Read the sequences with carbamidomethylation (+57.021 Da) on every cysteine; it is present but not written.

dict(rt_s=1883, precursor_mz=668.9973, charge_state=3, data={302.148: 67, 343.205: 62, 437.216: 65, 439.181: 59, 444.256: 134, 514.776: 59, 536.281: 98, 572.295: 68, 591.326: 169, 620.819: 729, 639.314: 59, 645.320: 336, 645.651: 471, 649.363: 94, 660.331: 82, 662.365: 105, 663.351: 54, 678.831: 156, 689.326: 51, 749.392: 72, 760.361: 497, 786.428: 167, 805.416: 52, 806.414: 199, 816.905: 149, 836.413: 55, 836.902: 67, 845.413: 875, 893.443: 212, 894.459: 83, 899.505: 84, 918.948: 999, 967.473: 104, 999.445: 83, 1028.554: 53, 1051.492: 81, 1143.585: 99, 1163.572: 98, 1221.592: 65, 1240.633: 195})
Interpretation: APFGLYAEQLSGSAFTAPR with a sodium ion in place of a proton (+21.982 Da); the site is not settled
Estimated confidence: 0.90
Protein match: Homogentisate 1,2-dioxygenase (hmgA, Q1D8L9) | Position in protein: 41-59 | Species: Myxococcus xanthus
Labelled peaks: y3+ (343.21); y4+ (444.26); y5+ (591.33); y6+ (662.37); y7+ (749.39); y8+ (806.41); y9+ (893.44); y13++ (678.83); y14++ (760.36); y15++ (816.91); y16++ (845.41); y17++ (918.95); y18++ (967.47); y18+++ (645.32); b9+ (999.45); y16-H2O++ (836.41); y16-NH3++ (836.90); internal PFG (302.15); y18+++ isotope (645.65)

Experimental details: The biological material was derived from Myxococcus xanthus. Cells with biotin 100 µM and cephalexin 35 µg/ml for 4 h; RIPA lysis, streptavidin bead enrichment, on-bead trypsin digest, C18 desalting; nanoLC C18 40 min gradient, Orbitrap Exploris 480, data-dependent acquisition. Recorded for this sample: material: cells; treatment: biotin 100 µM and cephalexin 35 µg/ml; time: 4 h; medium: 1% CTT liquid medium; extract: streptavidin enrichment of biotinylated proteins, on-bead tryptic digest. Peptides were generated by digestion with trypsin. MS instrument: Orbitrap Exploris 480 | fragmentation: HCD.